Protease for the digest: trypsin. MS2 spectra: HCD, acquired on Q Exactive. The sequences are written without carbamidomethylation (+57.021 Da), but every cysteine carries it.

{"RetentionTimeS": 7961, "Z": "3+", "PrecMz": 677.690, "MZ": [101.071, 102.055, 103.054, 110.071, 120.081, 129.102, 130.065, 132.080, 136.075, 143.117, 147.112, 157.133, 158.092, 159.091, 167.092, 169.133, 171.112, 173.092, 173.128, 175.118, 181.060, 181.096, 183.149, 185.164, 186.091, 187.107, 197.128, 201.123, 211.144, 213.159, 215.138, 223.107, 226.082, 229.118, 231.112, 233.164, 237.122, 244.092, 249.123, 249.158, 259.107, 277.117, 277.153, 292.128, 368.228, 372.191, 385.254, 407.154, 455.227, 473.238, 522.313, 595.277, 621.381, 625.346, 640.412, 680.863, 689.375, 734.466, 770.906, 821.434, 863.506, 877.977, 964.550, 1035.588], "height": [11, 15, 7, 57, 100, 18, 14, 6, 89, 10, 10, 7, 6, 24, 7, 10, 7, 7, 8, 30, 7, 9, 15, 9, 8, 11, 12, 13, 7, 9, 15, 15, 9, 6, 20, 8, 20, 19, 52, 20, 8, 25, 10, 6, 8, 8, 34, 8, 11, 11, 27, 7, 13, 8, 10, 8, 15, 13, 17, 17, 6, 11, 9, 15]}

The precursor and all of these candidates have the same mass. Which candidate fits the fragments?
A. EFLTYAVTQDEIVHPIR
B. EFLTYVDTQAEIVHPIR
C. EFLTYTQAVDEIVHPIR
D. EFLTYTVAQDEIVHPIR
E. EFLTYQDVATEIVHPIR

Selected: E, EFLTYQDVATEIVHPIR.

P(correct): 99%
Fragment ions:
Imm-Q 101.071
a1 102.055
Imm-H 110.071
Imm-F 120.081
Imm-Y 136.075
VA-CO internal 143.117
y1-NH3 158.092
VA internal 171.112
AT internal 173.092
y1 175.118
PI-CO internal 183.149
IV-CO internal 185.164
LT-H2O internal 197.128
PI internal 211.144
IV internal 213.159
LT internal 215.138
QD internal 244.092
a2 249.123
b2-H2O 259.107
b2 277.117
YQ internal 292.128
y3-NH3 368.228
b3-H2O 372.191
y3 385.254
YQD internal 407.154
b4-H2O 473.238
y4 522.313
y5 621.381
y11^2 625.346
y12-NH3^2 680.863
y12^2 689.375
y6 734.466
y13^2 770.906
y14^2 821.434
y7 863.506
y15^2 877.977
y8 964.550
y9 1035.588